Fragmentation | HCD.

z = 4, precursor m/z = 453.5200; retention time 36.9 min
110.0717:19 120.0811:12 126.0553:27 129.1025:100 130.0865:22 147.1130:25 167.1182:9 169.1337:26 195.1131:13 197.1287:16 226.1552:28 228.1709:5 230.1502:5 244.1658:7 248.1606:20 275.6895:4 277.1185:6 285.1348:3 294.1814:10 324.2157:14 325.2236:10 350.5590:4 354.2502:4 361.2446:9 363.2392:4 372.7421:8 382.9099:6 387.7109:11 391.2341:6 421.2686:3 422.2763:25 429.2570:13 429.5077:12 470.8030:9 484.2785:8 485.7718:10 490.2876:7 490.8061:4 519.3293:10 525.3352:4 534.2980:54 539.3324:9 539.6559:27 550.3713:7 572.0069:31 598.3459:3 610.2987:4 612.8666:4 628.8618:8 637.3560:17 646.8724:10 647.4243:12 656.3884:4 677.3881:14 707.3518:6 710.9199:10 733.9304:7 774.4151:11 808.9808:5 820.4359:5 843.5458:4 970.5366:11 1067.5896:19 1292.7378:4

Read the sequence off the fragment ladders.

The precursor ion (m/z 453.5200, charge 4+) has a neutral mass of 1810.051 Da.

y ladder as read from the C-terminus, with water plus a proton (19.018) as the base:
y1 147.1130: +128.0952 = K
y2 248.1606: +101.0476 = T
y3 361.2446: +113.0840 = L/I
y4 490.2876: +129.0430 = E
y5 637.3560: +147.0684 = F
y6 774.4151: +137.0591 = H
y8 970.5366: +196.1215 = tentatively P + V, order unknown
y9 1067.5896: +97.0530 = P
y11 1292.7378: +225.1482 = tentatively K + P, order unknown
From the final y ion to the full peptide (MH+): 518.32 = a gap, not read here

Start at 1.007 (a proton) and follow the b series from the N-terminus:
b2 195.1131: +194.1058 = maybe P + P
b4 391.2341: +196.1210 = tentatively P + V, order unknown
b5 519.3293: +128.0952 = K

The steps fix [194.1058][196.1210]K[225.1482]P[196.1215]HFELTK, where a mass stands for residues that they leave open. L = Leu or Ile.

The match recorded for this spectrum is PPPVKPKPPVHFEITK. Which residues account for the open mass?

194.1058: PP, 194.106 by calculation
196.1210: PV, 196.121 by calculation
225.1482: PK, 225.148 by calculation
196.1215: PV, 196.121 by calculation
Whole peptide: calculated 1810.051 Da, measured 1810.051.

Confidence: 99%
Ion assignments: 129.10 is y1-18, 534.30 is y9^2+, 572.01 is y15^3+, 226.16 is KP internal, 539.66 is y14^3+, 169.13 is PV-28 internal, 422.28 is PPVK internal, 147.11 is y1, 130.09 is y1-17, 248.16 is y2, 110.07 is immonium H, 1067.59 is y9, 637.36 is y5, 197.13 is PV internal, 429.26 is y15^4+, 195.11 is b2, 647.42 is PPVKPK internal, 429.51 is y15^4+ M+1, 120.08 is immonium F, 774.42 is y6, 387.71 is y6^2+, 970.54 is y8, 294.18 is PPV internal, 710.92 is y12^2+, 519.33 is b5, 325.22 is PVK internal, 485.77 is y8^2+, 646.87 is y11^2+, 167.12 is a2, 361.24 is y3, 484.28 is b13^3+, 372.74 is b7^2+, 490.29 is y4, 550.37 is PVKPK internal, 277.12 is FE internal, 707.35 is PPVHFE internal, 391.23 is b4, 230.15 is y2-18, 808.98 is y14^2+, 228.17 is VK internal, 656.39 is PKPPVH internal, 354.25 is KPK internal, 1292.74 is y11, 610.30 is PVHFE internal, 363.24 is a4, 598.35 is y10^2+, 421.27 is b8^2+, 285.13 is HF internal